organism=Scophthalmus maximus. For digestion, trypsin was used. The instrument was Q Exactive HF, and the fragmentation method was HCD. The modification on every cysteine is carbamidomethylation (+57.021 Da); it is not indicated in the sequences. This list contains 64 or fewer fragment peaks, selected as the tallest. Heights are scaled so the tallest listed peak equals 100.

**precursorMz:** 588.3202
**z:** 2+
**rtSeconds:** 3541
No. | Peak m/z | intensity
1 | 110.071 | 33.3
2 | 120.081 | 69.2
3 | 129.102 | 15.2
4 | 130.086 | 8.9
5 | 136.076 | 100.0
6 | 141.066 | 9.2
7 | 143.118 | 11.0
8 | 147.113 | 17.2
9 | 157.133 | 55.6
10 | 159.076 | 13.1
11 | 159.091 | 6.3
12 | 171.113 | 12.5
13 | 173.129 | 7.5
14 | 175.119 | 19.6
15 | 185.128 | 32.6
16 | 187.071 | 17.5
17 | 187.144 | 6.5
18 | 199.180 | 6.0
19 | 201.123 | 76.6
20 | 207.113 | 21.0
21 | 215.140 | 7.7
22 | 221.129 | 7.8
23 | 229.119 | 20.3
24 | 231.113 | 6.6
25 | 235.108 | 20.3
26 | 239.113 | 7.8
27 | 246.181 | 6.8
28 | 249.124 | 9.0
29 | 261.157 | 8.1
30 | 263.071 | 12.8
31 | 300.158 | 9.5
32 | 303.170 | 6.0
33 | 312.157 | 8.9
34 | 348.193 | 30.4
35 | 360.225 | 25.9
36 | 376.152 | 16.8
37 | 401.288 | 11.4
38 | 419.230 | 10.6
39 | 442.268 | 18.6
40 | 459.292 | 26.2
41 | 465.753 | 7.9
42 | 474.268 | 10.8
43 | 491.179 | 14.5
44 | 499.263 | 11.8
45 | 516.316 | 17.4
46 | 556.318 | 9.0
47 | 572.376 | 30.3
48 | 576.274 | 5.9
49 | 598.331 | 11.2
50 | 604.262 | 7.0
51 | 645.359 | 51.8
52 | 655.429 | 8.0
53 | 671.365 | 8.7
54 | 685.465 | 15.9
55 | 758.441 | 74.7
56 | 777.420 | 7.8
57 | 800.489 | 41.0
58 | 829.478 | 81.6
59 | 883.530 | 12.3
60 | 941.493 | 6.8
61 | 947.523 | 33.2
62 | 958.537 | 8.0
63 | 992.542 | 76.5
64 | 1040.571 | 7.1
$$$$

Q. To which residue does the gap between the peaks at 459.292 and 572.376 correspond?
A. For a gap of 113.084, the match is leucine or isoleucine (L/I), with residue mass 113.084.

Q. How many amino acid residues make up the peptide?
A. Number of residues: 10.

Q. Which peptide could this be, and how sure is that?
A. {"DLM(ox)DLLVNVK": "almost certain, 99%"}

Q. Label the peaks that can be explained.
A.
129.102  y1-H2O
130.086  y1-NH3
147.113  y1
201.123  a2
229.119  b2
246.181  y2
312.157  b3-CH4SO
360.225  y3
376.152  b3
442.268  y4-NH3
459.292  y4
465.753  y8-NH3++
474.268  y8++
491.179  b4
556.318  precursor-CH4SO++
572.376  y5
576.274  a5
604.262  b5
685.465  y6
800.489  y7
883.530  y8-CH4SO
947.523  y8
Probably co-isolated: ALYAIEDIIR, charge 2, m/z 588.84; its peaks: y1 175.119, b2 185.128, b3 348.193, y3 401.288, b4 419.230, y4 516.316, y5 645.359, y6 758.441, y7 829.478, y8 992.542